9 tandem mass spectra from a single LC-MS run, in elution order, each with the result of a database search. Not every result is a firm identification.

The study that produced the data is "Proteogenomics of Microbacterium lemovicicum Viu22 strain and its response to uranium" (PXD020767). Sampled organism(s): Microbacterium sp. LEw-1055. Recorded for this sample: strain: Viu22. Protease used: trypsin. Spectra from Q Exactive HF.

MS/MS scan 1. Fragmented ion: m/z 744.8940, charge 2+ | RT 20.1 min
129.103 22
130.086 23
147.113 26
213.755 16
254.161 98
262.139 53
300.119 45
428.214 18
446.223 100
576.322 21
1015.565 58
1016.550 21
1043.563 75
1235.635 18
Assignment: PRPPQPVEAAPSDK
Reliability: very likely, 90%
Alternative assignments: -
Calculated monoisotopic mass: 1487.7732 Da | Measured neutral mass: 1487.773 Da
Peak labels: {"147.113": "y(1)", "262.139": "y(2)", "446.223": "y(4)", "1235.635": "y(12)", "254.161": "b(2)", "576.322": "b(5)", "1043.563": "b(10)", "129.103": "y(1)-H2O", "130.086": "y(1)-NH3", "428.214": "y(4)-H2O", "1015.565": "a(10)", "300.119": "int. PSD"}

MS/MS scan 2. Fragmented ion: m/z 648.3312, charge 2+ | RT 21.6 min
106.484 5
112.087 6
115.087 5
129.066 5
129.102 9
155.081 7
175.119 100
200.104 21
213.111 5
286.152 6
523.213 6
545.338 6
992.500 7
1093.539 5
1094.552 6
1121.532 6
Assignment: AGAATEVELKER plus a sodium ion in place of a proton (+21.982 Da), site not determined
Reliability: very likely, 90%
Alternative assignments: -
Measured neutral mass: 1294.648 Da
Peak labels: {"175.119": "y(1)", "545.338": "y(4)", "129.066": "b(2)", "200.104": "b(3)", "523.213": "b(6)", "992.500": "b(10)", "1121.532": "b(11)", "286.152": "y(2)-H2O", "112.087": "imm(R-NH3)"}

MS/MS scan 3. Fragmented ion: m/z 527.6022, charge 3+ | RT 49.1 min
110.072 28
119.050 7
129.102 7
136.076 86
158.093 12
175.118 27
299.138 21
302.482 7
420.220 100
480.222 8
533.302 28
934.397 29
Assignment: YYQHGGIDLIGTSR picked at isotope +1
Reliability: very likely, 90%
Alternative assignments: -
Calculated monoisotopic mass: 1578.7791 Da | Measured neutral mass: 1579.785 Da (M+1 peak)
Peak labels: {"175.118": "y(1)", "420.220": "y(4)", "533.302": "y(5)", "934.397": "b(8)", "158.093": "y(1)-NH3", "299.138": "a(2)", "110.072": "imm(H)", "136.076": "imm(Y)"}

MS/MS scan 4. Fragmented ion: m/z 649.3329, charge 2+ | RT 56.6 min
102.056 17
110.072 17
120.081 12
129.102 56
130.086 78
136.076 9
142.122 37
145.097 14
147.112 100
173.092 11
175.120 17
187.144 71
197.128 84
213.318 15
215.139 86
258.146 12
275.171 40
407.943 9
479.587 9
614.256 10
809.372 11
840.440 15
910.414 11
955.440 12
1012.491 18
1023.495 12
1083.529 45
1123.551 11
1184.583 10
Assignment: ITAGDLTLTDGAK, carrying a sodium ion in place of a proton (+21.982 Da) at an undetermined site
Reliability: very likely, 90%
Alternative assignments: -
Measured neutral mass: 1296.651 Da
Peak labels: {"147.112": "y(1)", "275.171": "y(3)", "840.440": "y(8)", "1012.491": "y(10)", "1083.529": "y(11)", "1184.583": "y(12)", "215.139": "b(2)", "1023.495": "b(10)", "129.102": "y(1)-H2O", "130.086": "y(1)-NH3", "258.146": "y(3)-NH3", "197.128": "b(2)-H2O", "187.144": "a(2)", "145.097": "int. TA-CO", "173.092": "int. TA"}

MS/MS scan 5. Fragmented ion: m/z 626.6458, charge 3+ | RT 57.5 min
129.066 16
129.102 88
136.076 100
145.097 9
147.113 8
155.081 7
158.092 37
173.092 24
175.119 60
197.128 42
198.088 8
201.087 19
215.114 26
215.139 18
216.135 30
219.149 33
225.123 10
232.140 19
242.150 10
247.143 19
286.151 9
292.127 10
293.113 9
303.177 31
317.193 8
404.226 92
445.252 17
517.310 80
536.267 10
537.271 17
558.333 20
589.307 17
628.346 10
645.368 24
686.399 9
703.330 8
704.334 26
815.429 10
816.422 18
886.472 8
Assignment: RGFLDDEGTAEQLQAAR picked at isotope +1
Reliability: near certain, 99%
Alternative assignments: -
Calculated monoisotopic mass: 1875.9075 Da | Measured neutral mass: 1876.916 Da (M+1 peak)
Peak labels: {"175.119": "y(1)", "317.193": "y(3)", "445.252": "y(4)", "558.333": "y(5)", "686.399": "y(6)", "815.429": "y(7)", "886.472": "y(8)", "589.307": "b(5)", "704.334": "b(6)", "158.092": "y(1)-NH3", "286.151": "b(5)-H2O++"}

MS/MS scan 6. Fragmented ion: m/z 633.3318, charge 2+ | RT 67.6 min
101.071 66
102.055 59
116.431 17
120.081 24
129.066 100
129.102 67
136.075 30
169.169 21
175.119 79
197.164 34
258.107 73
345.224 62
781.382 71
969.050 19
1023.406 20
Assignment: GAELLGYTDGIR picked at isotope +1
Reliability: very likely, 85%
Alternative assignments: anything else - long shot, 15%
Calculated monoisotopic mass: 1263.6459 Da | Measured neutral mass: 1264.649 Da (M+1 peak)
Peak labels: {"175.119": "y(1)", "345.224": "y(3)", "781.382": "y(7)", "129.066": "b(2)", "258.107": "b(3)", "101.071": "a(2)", "102.055": "imm(E)", "136.075": "imm(Y)"}

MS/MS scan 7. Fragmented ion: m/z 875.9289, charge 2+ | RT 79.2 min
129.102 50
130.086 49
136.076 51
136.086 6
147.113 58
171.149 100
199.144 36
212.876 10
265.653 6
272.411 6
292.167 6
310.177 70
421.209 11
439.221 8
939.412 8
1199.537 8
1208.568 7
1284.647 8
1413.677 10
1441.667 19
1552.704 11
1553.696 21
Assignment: VVTDSQGTELFLEYK plus a sodium ion in place of a proton (+21.982 Da), site not determined
Reliability: toss-up, 40%
Alternative assignments: anything else - toss-up, 60%
Measured neutral mass: 1749.843 Da
Peak labels: {"147.113": "y(1)", "310.177": "y(2)", "439.221": "y(3)", "1552.704": "y(13)", "199.144": "b(2)", "939.412": "b(9)", "1199.537": "b(11)", "1441.667": "b(13)", "129.102": "y(1)-H2O", "130.086": "y(1)-NH3", "292.167": "y(2)-H2O", "421.209": "y(3)-H2O", "171.149": "a(2)", "1413.677": "a(13)", "136.076": "imm(Y)"}

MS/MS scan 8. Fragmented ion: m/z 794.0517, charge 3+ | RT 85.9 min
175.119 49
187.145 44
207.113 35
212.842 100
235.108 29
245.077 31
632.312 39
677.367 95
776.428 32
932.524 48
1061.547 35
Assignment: YGREMRYASGFEGVVPYIER picked at isotope +1
Reliability: very likely, 90%
Alternative assignments: -
Calculated monoisotopic mass: 2378.1478 Da | Measured neutral mass: 2379.133 Da (M+1 peak)
Peak labels: {"175.119": "y(1)", "677.367": "y(5)", "776.428": "y(6)", "932.524": "y(8)", "1061.547": "y(9)", "207.113": "int. YA-CO", "235.108": "int. YA"}

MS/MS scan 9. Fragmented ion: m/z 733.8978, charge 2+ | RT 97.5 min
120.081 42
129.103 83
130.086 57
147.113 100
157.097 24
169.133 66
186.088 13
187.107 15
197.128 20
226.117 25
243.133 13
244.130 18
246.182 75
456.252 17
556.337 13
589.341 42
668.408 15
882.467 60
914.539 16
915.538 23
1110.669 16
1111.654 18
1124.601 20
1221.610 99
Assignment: VGSVELPAAIFDVK and a sodium ion in place of a proton (+21.982 Da), position not fixed by the fragments
Reliability: toss-up, 40%
Alternative assignments: anything else - toss-up, 60%
Measured neutral mass: 1465.781 Da
Peak labels: {"147.113": "y(1)", "246.182": "y(2)", "882.467": "y(8)", "1124.601": "y(10)", "157.097": "b(2)", "244.130": "b(3)", "1221.610": "b(12)", "130.086": "y(1)-NH3", "226.117": "b(3)-H2O", "129.103": "a(2)", "187.107": "int. SV", "243.133": "int. EL", "120.081": "imm(F)"}